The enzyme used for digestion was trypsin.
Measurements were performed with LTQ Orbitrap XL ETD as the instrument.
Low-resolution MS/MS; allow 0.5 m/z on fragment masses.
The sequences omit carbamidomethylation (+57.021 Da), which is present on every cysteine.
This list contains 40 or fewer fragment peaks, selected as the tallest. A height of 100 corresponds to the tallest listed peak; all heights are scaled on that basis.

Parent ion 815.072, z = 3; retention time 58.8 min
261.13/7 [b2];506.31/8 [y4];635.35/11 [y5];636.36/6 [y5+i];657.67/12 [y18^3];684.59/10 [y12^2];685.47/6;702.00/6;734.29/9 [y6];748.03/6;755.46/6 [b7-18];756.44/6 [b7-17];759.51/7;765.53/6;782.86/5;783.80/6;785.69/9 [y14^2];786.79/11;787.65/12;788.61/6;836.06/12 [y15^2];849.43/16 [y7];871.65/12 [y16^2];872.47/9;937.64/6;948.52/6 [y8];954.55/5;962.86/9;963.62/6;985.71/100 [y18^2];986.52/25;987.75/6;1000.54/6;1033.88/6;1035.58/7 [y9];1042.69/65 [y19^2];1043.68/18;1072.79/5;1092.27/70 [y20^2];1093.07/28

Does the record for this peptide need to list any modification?
None.

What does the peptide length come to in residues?
22 residues.

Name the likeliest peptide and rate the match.
LFVNPMATSDGKFSVDVEYAPR
Certainty: 99%
Close rivals: none

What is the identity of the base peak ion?
m/z: 985.71 | Ion: y18^2 | Description: the last 18 residues (PMATSDGKFSVDVEYAPR), charge 2+